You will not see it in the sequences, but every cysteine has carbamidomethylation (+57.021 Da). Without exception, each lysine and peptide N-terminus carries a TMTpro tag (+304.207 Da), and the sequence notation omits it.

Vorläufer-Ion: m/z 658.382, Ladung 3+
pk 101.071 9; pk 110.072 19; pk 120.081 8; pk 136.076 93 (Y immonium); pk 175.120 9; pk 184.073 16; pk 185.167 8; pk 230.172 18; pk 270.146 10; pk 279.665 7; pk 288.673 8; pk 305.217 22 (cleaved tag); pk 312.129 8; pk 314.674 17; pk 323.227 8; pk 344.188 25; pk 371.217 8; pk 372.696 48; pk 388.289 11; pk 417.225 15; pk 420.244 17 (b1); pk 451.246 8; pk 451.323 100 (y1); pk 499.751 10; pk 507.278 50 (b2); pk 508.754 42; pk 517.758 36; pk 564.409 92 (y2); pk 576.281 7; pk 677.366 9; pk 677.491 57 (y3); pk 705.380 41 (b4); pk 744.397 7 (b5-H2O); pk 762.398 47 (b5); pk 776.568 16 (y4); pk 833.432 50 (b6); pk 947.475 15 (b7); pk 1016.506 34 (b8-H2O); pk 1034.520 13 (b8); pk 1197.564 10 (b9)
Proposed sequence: DSPTGANSYVIIK
Confidence: secure
PTMs: only the fixed ones | Chemical formula: C76[13C]14H147N17[15N]4O27 | Calculated mass: 1972.1126 Da | Share of listed intensity explained: 65% | Cleavages seen: 11 of 12 | Protein: Calpain-5 (Capn5, O08688) | Species: Mus musculus | Neutral mass: 1972.124 Da | Residues whose order the peaks leave open: P3-T4

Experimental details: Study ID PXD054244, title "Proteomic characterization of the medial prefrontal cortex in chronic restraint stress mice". Sample from Mus musculus. Sample details: material: medial prefrontal cortex. Digested with trypsin. The instrument in this experiment was Orbitrap Fusion Lumos.